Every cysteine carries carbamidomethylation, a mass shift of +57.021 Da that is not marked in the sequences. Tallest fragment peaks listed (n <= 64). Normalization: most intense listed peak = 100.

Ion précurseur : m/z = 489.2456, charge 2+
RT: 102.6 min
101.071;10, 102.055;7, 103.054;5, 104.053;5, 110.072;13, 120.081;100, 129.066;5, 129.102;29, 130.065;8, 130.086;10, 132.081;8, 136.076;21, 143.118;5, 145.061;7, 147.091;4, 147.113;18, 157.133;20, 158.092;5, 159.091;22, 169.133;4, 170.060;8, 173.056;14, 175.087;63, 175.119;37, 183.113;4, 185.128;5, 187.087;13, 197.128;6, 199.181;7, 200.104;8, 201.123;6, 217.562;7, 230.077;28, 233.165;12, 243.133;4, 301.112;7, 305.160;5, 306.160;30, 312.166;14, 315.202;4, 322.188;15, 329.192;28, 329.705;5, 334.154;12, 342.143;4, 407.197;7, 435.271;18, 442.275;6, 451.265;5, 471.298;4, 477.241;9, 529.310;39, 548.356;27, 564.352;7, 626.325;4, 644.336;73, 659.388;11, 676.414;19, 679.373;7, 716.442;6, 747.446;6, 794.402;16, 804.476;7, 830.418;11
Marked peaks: 175.119 y1+, 329.192 y3+, 442.275 y4+, 529.310 y5+, 644.336 y6+, 830.418 y7+, 334.154 b2+, 158.092 y1-NH3+, 312.166 y3-NH3+, 626.325 y6-H2O+, 407.197 y7-NH3++, 306.160 a2+, 183.113 internal SI-H2O, 201.123 internal SI, 120.081 imm F, 159.091 imm W
Potential peptides: {"FWDSIPGR": "almost certain"}
Elemental formula: C46H64N12O12
Intensity explained: 43%
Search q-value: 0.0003
Observed mass: 976.477 Da
Residues the ladder does not order: P6-G7

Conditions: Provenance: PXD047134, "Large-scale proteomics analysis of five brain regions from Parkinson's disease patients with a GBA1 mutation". Species sampled: Homo sapiens. The sample: material: brain tissue; clinical group: idiopathic Parkinson's disease. The digesting enzyme was trypsin. MS2 spectra: HCD, acquired on Q Exactive HF.